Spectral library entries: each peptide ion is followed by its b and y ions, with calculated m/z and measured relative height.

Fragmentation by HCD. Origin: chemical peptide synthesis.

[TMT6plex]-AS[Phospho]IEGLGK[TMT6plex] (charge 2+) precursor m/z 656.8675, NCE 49
301.207 100 b1
376.276 37 y1
433.297 50 y2
468.206 2 b2
546.381 9 y3
603.403 25 y4
732.445 9 y5
845.529 1 y6

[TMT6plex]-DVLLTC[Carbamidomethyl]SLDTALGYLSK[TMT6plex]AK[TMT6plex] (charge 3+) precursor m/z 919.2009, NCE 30
345.197 36 b1
376.276 43 y1
402.789 4 y3++
444.266 42 b2
446.305 22 y4++
447.313 38 y2
502.847 25 y5++
557.350 61 b3
584.379 23 y6++
612.889 57 y7++
669.431 45 y8++
670.434 77 b4
704.950 16 y9++
755.474 100 y10++
771.481 45 b5
804.571 19 y3
812.987 17 y11++
869.529 16 y12++
891.603 59 y4
913.045 11 y13++
931.512 21 b6
993.061 42 y14++
1004.687 44 y5
1018.544 22 b7
1043.585 66 y15++
1100.127 56 y16++
1131.628 15 b8
1155.145 25 b17++
1156.669 43 y17++
1167.750 24 y6
1190.664 34 b18++
1206.203 27 y18++
1224.772 89 y7
1246.655 52 b9
1337.856 29 y8
1347.703 14 b10
1408.893 14 y9
1418.740 13 b11
1531.824 11 b12
1588.845 7 b13
1624.967 7 y11

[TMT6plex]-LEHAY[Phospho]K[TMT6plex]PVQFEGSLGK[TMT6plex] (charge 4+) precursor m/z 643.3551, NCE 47
305.182 67 b3++
340.700 24 b4++
343.254 22 b1
376.276 23 y1
427.565 32 b6+++
433.297 100 y2
459.916 8 b7+++
462.215 27 b5++
472.297 64 b2
492.939 8 b8+++
535.625 3 b9+++
546.381 18 y3
609.356 20 b3
633.413 8 y4
640.844 13 b6++
680.393 9 b4
689.370 2 b7++
690.435 19 y5
738.904 3 b8++
802.934 2 b9++
819.477 4 y6
923.423 3 b5
966.546 2 y7

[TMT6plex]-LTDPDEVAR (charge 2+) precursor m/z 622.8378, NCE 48
175.119 100 y1
246.156 16 y2
343.254 35 b1
345.224 27 y3
444.302 16 b2
474.267 68 y4
559.329 99 b3
589.294 5 y5
686.347 83 y6
771.409 37 b5
801.374 2 y7
900.451 8 b6

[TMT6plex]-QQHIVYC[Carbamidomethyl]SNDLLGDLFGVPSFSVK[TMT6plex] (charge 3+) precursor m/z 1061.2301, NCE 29
120.081 1 F immonium
358.229 1 b1
368.719 1 b4++
376.276 13 y1
418.253 3 b5++
447.268 8 y6++
475.344 4 y2
486.287 2 b2
499.785 2 b6++
562.376 8 y3
579.800 3 b7++
623.346 7 b3
680.337 3 b9++
709.445 4 y4
736.430 12 b4
737.851 44 b10++
794.393 23 b11++
796.477 4 y5
835.499 18 b5
850.935 12 b12++
879.446 4 b13++
893.529 100 y6
936.959 38 b14++
992.598 5 y7
993.501 11 b15++
998.562 10 b6
1049.619 22 y8
1067.035 5 b16++
1095.546 13 b17++
1145.080 4 b18++
1158.593 3 b7
1196.688 14 y9
1309.772 4 y10
1359.668 2 b9
1424.799 2 y11
1474.695 4 b10
1481.820 8 y12
1594.904 2 y13
1700.863 2 b12
1872.911 1 b14

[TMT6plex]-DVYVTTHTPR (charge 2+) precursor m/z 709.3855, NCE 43
175.119 55 y1
272.172 43 y2
345.197 100 b1
444.266 36 b2
510.278 10 y4
607.329 54 b3
706.397 30 b4
807.445 19 b5
908.493 11 b6
974.505 9 y8
1073.574 13 y9

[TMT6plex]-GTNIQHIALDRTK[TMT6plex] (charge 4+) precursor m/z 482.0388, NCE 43
287.192 7 b1
317.216 17 y3++
374.729 1 y4++
376.276 20 y1
388.239 23 b2
431.271 6 y5++
440.746 3 b6++
466.790 28 y6++
475.291 4 y10+++
477.323 14 y2
497.288 2 b7++
502.282 100 b3
523.332 28 y7++
532.806 1 b8++
591.861 18 y8++
615.366 20 b4
655.891 3 y9++
743.425 15 b5
775.436 5 b12++
932.573 4 y6

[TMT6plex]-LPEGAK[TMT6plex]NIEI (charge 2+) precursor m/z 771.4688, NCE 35
343.254 100 b1
440.307 1 b2
527.837 7 b6++
569.350 8 b3
584.858 21 b7++
600.345 13 y9++
626.371 2 b4
641.400 16 b8++
697.408 3 b5
705.922 29 b9++
845.529 5 y5
916.567 2 y6
973.588 10 y7
1102.631 4 y8
1199.683 53 y9

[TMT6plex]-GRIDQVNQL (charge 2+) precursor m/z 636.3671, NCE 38
132.102 3 y1
260.160 6 y2
336.206 100 b4++
374.203 4 y3
400.235 28 b5++
443.293 5 b2
449.769 13 b6++
506.790 49 b7++
556.377 2 b3
570.820 28 b8++
601.330 2 y5
671.404 31 b4
799.462 11 b5
898.531 8 b6
985.543 3 y8
1012.574 14 b7

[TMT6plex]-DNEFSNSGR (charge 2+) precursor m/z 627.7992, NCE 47
175.119 88 y1
232.140 15 y2
319.172 25 y3
345.197 51 b1
433.215 10 y4
459.240 42 b2
520.247 15 y5
588.283 100 b3
667.316 28 y6
735.351 27 b4
796.358 9 y7
822.383 14 b5
910.401 29 y8
936.426 7 b6

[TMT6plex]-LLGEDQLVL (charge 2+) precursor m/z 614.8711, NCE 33
132.102 2 y1
231.170 17 y2
343.254 7 b1
344.254 2 y3
456.338 19 b2
513.360 8 b3
642.402 27 b4
757.429 21 b5
885.488 100 b6
886.488 47 y8
998.572 40 b7
1097.640 1 b8

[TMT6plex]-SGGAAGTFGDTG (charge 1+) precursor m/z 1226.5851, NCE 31
177.087 1 y2
317.202 28 b1
374.224 18 b2
431.245 28 b3
496.204 5 y5
502.282 80 b4
573.319 83 b5
597.251 1 y6
630.341 51 b6
654.273 2 y7
725.310 3 y8
731.389 72 b7
878.457 36 b8
910.390 3 y11
935.478 19 b9
1050.505 100 b10
1151.553 12 b11